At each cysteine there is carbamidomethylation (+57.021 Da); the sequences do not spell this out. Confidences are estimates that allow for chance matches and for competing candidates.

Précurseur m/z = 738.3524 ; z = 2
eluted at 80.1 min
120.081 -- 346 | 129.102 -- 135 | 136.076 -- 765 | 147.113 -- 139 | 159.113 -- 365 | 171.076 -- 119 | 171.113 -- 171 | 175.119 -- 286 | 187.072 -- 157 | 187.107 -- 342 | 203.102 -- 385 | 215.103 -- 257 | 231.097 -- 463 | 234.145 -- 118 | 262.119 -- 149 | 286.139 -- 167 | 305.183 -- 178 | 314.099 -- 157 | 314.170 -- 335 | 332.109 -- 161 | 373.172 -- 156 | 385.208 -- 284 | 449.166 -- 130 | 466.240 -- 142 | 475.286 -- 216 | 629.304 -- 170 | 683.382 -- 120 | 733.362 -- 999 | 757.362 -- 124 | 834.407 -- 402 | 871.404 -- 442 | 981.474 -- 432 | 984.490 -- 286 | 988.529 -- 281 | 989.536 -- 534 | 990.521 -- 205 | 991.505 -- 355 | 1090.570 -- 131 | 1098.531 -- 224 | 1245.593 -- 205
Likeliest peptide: TEFNLNQYYQR [99%]
Modified residues: none | Chemical formula: C66H94N18O21 | Monoisotopic mass: 1474.6841 Da | Matched intensity: 35% | Bonds covered: 8 of 10 | Taxon: Homo sapiens | Neutral mass: 1474.690 Da | Residues whose order the peaks leave open: T1-E2, Y9-Q10
Labelled peaks:
120.081 -- 346 (imm(F)) | 129.102 -- 135 (n/a) | 136.076 -- 765 (imm(Y)) | 147.113 -- 139 (n/a) | 159.113 -- 365 (n/a) | 171.076 -- 119 (n/a) | 171.113 -- 171 (n/a) | 175.119 -- 286 (y1) | 187.072 -- 157 (n/a) | 187.107 -- 342 (n/a) | 203.102 -- 385 (a2) | 215.103 -- 257 (n/a) | 231.097 -- 463 (b2) | 234.145 -- 118 (n/a) | 262.119 -- 149 (n/a) | 286.139 -- 167 (n/a) | 305.183 -- 178 (n/a) | 314.099 -- 157 (n/a) | 314.170 -- 335 (n/a) | 332.109 -- 161 (n/a) | 373.172 -- 156 (n/a) | 385.208 -- 284 (n/a) | 449.166 -- 130 (n/a) | 466.240 -- 142 (y3) | 475.286 -- 216 (n/a) | 629.304 -- 170 (y4) | 683.382 -- 120 (n/a) | 733.362 -- 999 (n/a) | 757.362 -- 124 (y5) | 834.407 -- 402 (n/a) | 871.404 -- 442 (y6) | 981.474 -- 432 (n/a) | 984.490 -- 286 (y7) | 988.529 -- 281 (n/a) | 989.536 -- 534 (n/a) | 990.521 -- 205 (n/a) | 991.505 -- 355 (n/a) | 1090.570 -- 131 (n/a) | 1098.531 -- 224 (y8) | 1245.593 -- 205 (y9)
Likely co-fragmented peptide: VDVAVNCAGIAVASK [z=2] - y1 at 147.11; b2 at 215.10; y2 at 234.15; y3 at 305.18; b3 at 314.17; b4 at 385.21; y5 at 475.29

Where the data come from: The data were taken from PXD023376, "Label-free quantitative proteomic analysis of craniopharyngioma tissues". Sample origin: Homo sapiens. The protease used was trypsin. Setup: Q Exactive Plus, HCD.